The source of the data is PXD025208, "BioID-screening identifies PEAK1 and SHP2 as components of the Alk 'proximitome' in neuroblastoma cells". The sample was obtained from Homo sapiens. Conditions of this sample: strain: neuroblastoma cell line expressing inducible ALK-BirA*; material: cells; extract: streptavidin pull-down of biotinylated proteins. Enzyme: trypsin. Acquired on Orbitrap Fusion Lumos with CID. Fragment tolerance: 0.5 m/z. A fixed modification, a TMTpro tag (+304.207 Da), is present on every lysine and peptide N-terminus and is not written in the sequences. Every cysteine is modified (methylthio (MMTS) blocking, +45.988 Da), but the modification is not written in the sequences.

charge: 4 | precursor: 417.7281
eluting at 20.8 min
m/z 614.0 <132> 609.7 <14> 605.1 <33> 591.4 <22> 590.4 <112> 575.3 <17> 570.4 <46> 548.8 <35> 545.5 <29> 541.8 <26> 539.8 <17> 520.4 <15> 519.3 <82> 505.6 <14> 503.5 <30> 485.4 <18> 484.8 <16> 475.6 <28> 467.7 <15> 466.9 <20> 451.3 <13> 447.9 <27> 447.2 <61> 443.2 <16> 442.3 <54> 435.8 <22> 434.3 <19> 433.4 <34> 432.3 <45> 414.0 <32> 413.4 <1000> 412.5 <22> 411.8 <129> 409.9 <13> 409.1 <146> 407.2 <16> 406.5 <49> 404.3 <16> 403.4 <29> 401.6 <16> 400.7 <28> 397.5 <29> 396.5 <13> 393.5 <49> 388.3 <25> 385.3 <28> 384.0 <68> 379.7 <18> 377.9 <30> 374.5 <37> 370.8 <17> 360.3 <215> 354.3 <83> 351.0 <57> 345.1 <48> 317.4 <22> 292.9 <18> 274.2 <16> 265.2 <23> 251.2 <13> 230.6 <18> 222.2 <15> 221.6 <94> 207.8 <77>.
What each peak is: y4 = 432.3 | y5 +S = 519.3 | y6 +A = 590.4 | y8++ +GQ = 388.3 | y11++ +IGH = 541.8 | y12++ +G = 570.4 | y13++ +S = 614.0 | b1 +H = 442.3 | b1++ = 221.6 | precursor-H2O++++ = 413.4 | b1 isotope = 443.2 | y5 isotope = 520.4 | y6 isotope = 591.4
Top hit: HSGIGHGQASSAVR - 99%
Molecular formula: C63[13C]7H115N23[15N]2O22; Calculated mass: 1666.8824 Da; Mass error: +0.5 ppm; Intensity explained: 47%; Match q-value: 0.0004; Protein's organism: Homo sapiens